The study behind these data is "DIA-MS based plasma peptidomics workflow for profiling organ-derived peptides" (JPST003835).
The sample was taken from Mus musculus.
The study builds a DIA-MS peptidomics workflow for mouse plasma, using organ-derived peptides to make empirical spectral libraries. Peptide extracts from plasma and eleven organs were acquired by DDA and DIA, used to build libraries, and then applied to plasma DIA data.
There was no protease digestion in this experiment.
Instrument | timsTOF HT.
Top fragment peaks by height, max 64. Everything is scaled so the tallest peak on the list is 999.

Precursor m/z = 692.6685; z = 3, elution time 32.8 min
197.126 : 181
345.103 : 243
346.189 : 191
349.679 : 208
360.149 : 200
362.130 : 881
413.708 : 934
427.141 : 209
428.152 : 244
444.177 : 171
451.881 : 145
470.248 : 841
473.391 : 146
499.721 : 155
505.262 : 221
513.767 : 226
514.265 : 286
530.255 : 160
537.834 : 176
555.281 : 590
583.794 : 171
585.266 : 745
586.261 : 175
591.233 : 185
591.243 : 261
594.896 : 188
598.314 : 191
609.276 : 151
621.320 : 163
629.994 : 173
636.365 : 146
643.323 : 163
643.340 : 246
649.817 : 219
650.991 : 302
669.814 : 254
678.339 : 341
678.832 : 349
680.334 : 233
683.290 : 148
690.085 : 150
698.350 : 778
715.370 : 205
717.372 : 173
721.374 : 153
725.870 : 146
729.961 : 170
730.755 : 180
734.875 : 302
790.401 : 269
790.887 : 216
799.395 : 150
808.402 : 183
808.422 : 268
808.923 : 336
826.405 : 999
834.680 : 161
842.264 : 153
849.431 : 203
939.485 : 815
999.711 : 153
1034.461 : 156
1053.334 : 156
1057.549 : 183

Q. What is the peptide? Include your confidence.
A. RPDSELQLSTGNGLFVNND
Match confidence: 0.99

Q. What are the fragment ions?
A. 826.405 b7, 413.708 b7++, 362.130 y3, 470.248 b8++, 939.485 b8, 698.350 b6, 585.266 b5, 555.281 b10-H2O++, 678.339 b13++, 734.875 b14++, 514.265 b9++ isotope, 591.243 y5-NH3, 669.814 b13-NH3++, 345.103 y3-NH3, 680.334 b6-H2O, 513.767 b9++, 649.817 b12++, 349.679 b6++, 849.431 b16-NH3++, 360.149 int(STGN), 808.402 b15++, 444.177 y4-NH3, 583.794 b11-H2O++, 799.395 b15-H2O++, 725.870 b14-H2O++